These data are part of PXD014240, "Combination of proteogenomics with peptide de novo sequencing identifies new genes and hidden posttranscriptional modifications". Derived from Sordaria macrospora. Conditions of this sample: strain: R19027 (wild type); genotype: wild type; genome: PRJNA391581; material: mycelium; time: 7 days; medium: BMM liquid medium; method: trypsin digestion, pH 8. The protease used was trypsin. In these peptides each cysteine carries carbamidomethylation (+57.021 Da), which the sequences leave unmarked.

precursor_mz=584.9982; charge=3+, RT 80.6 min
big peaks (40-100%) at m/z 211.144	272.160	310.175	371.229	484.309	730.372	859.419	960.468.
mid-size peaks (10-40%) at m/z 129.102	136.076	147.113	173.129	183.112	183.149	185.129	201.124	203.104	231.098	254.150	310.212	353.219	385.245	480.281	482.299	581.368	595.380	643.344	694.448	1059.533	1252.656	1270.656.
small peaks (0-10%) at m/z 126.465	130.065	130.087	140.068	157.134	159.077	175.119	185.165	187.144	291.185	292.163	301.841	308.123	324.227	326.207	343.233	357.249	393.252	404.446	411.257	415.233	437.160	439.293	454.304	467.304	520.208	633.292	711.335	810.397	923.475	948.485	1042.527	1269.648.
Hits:
1) ISALVPLVTESYGIYK, probability 0.99
PTMs: none | Monoisotopic mass: 1751.9709 Da | Explained intensity: 82% | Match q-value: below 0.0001 | From protein: Cytoskeleton assembly control protein SLA2 (SMACR_05400, A0A8S8ZMF4) | Residues: 192-207 | Precursor neutral mass: 1751.973 Da
Ions assigned:
- 960.468: y(8)
- 730.372: y(6)
- 371.229: int(SALV)
- 272.160: b(3)
- 859.419: y(7)
- 484.309: b(5)
- 211.144: int(PL)
- 310.175: y(2)
- 173.129: a(2)
- 1059.533: y(9)
- 581.368: b(6)
- 183.149: int(PL-CO)
- 480.281: y(4)
- 694.448: b(7)
- 643.344: y(5)
- 385.245: b(4)
- 136.076: Y immonium
- 254.150: b(3)-H2O
- 310.212: int(LVP)
- 203.104: int(TE-CO)
- 1252.656: y(11)-NH3
- 231.098: int(TE)
- 201.124: b(2)
- 129.102: y(1)-H2O
- 147.113: y(1)
- 183.112: b(2)-H2O
- 185.129: int(AL)
- 357.249: a(4)
- 130.087: y(1)-NH3
- 411.257: int(PLVT)
- 292.163: y(2)-H2O
- 308.123: int(SYG)
- 157.134: int(AL-CO)
- 159.077: int(SA)